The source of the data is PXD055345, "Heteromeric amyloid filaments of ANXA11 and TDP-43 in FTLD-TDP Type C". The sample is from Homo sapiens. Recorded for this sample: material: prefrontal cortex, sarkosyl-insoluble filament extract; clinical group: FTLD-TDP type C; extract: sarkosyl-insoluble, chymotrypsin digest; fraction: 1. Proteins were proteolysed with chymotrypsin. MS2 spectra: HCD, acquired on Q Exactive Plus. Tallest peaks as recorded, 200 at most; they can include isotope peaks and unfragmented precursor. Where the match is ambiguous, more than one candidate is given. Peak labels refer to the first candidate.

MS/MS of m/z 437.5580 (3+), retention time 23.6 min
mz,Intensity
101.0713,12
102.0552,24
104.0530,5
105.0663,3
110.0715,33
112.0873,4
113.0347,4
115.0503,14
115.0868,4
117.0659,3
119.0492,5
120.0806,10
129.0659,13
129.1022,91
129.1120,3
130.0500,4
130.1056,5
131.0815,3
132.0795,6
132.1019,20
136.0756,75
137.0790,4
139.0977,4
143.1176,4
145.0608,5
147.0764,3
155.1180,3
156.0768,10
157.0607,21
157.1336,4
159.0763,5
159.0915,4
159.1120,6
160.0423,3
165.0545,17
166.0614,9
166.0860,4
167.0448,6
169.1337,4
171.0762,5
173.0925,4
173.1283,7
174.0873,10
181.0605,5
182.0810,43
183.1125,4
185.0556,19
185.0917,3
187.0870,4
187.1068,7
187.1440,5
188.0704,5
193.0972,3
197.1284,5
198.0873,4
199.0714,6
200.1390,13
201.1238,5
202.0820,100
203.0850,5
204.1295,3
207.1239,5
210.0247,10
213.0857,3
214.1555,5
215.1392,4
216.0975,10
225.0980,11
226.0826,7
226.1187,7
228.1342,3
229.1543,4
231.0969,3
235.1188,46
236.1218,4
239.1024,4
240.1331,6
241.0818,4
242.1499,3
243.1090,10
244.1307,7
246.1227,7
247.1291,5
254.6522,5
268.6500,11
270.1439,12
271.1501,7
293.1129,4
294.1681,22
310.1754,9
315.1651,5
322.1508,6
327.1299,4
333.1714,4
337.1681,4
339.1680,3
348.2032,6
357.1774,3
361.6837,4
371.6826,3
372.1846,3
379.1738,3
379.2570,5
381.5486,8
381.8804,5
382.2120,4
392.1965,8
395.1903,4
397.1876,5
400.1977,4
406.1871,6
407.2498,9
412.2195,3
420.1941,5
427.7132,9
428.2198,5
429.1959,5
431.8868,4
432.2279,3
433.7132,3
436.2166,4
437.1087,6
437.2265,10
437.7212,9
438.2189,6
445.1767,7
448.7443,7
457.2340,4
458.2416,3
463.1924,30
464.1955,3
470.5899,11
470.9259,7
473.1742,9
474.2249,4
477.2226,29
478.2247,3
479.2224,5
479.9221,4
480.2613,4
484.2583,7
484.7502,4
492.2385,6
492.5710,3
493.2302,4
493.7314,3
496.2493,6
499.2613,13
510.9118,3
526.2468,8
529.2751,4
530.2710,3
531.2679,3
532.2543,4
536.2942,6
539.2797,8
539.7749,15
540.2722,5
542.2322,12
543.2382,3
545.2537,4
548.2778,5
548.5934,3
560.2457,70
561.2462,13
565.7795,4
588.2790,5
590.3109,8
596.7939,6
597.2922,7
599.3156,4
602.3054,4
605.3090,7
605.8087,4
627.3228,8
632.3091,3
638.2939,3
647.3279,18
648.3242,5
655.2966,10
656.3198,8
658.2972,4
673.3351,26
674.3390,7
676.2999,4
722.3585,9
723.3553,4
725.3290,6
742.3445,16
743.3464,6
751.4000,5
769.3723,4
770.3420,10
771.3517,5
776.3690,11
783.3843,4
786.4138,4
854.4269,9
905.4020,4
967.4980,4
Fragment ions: 182.0810: y1 +Y, 310.1754: y2 +K, 526.2468: y4 +TD, 655.2966: y5 +E, 783.3843: y6 +K, 392.1965: y6^2, 854.4269: y7 +A, 427.7132: y7^2, 967.4980: y8 +L, 484.2583: y8^2, 605.3090: y10^2 +NQ, 216.0975: b2 +TN, 457.2340: b4 +QL, 147.0764: y2-NH3^2, 539.2797: y9-H2O^2, 539.7749: y9-NH3^2, 596.7939: y10-NH3^2, 198.0873: b2-H2O, 199.0714: b2-NH3, 327.1299: b3-NH3, 492.2385: b9-H2O^2, 431.8868: p-NH3^3, 101.0713: imm. Q, 102.0552: imm. E, 136.0756: imm. Y, 137.0790: imm. Y+i, 540.2722: y9-NH3^2+i, 597.2922: y10-NH3^2+i, 605.8087: y10^2+i
Peptide: TNQLAKETDKY
ID confidence: very strong
Mods: none
Calculated monoisotopic mass: 1309.6514 Da
Precursor error: +0.6 ppm
Intensity explained: 18%
Bonds covered: 9 of 10
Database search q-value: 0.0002
From protein: Syntaxin-7 (STX7, O15400)
Position in protein: 59-69
Order taken from the database: T8-D9
Likely co-fragmented peptide: SNLPHSGY (2+), giving 202.0820: b2, 239.1024: y2, 315.1651: b3, 412.2195: b4, 463.1924: y4, 560.2457: y5